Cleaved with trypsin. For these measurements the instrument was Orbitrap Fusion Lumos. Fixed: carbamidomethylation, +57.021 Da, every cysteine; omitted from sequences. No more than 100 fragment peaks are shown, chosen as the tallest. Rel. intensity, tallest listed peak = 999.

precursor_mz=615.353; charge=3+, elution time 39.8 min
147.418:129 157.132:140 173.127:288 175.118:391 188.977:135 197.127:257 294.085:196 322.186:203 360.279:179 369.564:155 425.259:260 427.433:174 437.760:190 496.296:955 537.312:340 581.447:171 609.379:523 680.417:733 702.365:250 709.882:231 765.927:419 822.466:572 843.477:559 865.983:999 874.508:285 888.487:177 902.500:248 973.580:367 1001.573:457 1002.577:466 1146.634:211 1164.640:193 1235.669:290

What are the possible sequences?
LSLLDRGFVYAIAHIR
Conf.: confident

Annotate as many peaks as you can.
175.118 is y1 +R, 425.259 is y3 +HI, 496.296 is y4 +A, 609.379 is y5 +I, 680.417 is y6 +A, 843.477 is y7 +Y, 1146.634 is y10 +GFV, 765.927 is y13²⁺ +LDR, 822.466 is y14²⁺ +L, 865.983 is y15²⁺ +S, 902.500 is b8, 1001.573 is b9 +V, 1164.640 is b10 +Y, 1235.669 is b11 +A, 173.127 is a2, 874.508 is a8, 973.580 is a9, 322.186 is int(IAH), 1002.577 is b9 iso1

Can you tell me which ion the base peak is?
The ion y15²⁺ accounts for m/z 865.983: the last 15 residues (SLLDRGFVYAIAHIR), charge 2+.

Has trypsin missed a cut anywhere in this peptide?
1, located after R6.

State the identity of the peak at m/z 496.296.
Peak m/z 496.296 -> y4: the last 4 residues (AHIR), charge 1+.

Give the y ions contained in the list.
y1, y3, y4, y5, y6, y7, y10, y13, y14 and y15.